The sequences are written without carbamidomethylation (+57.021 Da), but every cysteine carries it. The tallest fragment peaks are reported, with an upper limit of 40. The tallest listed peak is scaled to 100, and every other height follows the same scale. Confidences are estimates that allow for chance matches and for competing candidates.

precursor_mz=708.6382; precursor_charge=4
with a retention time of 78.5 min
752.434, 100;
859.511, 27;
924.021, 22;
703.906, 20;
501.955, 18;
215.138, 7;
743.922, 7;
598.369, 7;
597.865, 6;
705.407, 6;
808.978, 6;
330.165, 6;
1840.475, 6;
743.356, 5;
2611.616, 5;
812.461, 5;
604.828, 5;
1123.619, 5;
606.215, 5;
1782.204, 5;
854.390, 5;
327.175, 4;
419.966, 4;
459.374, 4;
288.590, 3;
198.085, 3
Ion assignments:
m/z 812.461: y7+
m/z 597.865: y10++ +LLR
m/z 703.906: y12++ +PD
m/z 752.434: y13++ +P
m/z 501.955: y13+++
m/z 808.978: y14++ +L
m/z 924.021: y16++ +ET
m/z 215.138: b2+ +TL
m/z 330.165: b3+ +D
m/z 743.356: b7+
m/z 743.922: y13-NH3++
m/z 854.390: b8-NH3+
m/z 598.369: y10++ isotope
Match: TLDLGENQLETLPPDLLRGPLQLER via the M+1 peak - very likely
Intensity explained: 73%
Stretches of unproven order: T1-L2, L4-N7, Q8-L9, E10-T11, P14-D15, L16-R18, G19-R25

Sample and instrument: The material is from Homo sapiens. Sample conditions: material: urine; method: MStern blot, Q Exactive, 75 min gradient, DDA. Enzymatic digestion was performed using trypsin. Acquired with HCD fragmentation.